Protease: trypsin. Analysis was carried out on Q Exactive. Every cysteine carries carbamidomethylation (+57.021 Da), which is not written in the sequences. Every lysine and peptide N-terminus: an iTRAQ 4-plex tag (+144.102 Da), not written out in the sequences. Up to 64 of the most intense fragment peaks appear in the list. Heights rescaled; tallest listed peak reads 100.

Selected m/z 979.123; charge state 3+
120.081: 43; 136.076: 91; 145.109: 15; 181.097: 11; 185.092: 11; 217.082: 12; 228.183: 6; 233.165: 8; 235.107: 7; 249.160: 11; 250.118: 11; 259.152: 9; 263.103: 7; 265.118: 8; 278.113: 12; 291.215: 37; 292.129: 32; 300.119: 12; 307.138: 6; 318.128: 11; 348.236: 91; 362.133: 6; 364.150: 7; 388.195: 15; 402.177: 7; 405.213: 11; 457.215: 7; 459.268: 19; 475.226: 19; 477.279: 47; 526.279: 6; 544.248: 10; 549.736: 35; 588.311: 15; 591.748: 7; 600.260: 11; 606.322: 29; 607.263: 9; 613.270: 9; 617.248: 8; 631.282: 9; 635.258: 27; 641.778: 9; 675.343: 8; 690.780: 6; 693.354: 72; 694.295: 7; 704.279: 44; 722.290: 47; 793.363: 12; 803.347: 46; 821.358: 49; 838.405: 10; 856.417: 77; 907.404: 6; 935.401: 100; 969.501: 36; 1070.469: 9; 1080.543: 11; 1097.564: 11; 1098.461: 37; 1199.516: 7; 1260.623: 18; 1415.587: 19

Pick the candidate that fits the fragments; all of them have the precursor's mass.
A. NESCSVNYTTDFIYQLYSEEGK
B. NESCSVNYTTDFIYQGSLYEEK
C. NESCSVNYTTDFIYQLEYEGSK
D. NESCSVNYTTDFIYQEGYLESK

A: NESCSVNYTTDFIYQLYSEEGK. Count of matched b and y ions: 19 for A, 14 for B, 15 for C and 14 for D.

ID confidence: 99%
Peak annotations:
291.215,y1 +K
348.236,y2 +G
477.279,y3 +E
606.322,y4 +E
693.354,y5 +S
856.417,y6 +Y
969.501,y7 +L
1097.564,y8 +Q
1260.623,y9 +Y
259.152,b1 +N
388.195,b2 +E
475.226,b3 +S
635.258,b4 +C
722.290,b5 +S
821.358,b6 +V
935.401,b7 +N
1098.461,b8 +Y
1199.516,b9 +T
1415.587,b11 +TD
459.268,y3-H2O
588.311,y4-H2O
675.343,y5-H2O
838.405,y6-H2O
1080.543,y8-NH3
457.215,b3-H2O
617.248,b4-H2O
704.279,b5-H2O
803.347,b6-H2O
607.263,a4
694.295,a5
793.363,a6
907.404,a7
1070.469,a8
217.082,internal-ES
235.107,internal-DF-CO
250.118,internal-NY-CO
263.103,internal-DF
265.118,internal-YT
278.113,internal-NY
292.129,internal-YQ
300.119,internal-TTD-H2O
318.128,internal-TTD
364.150,internal-TDF
405.213,internal-IYQ
120.081,Imm-F
136.076,Imm-Y
145.109,tag ion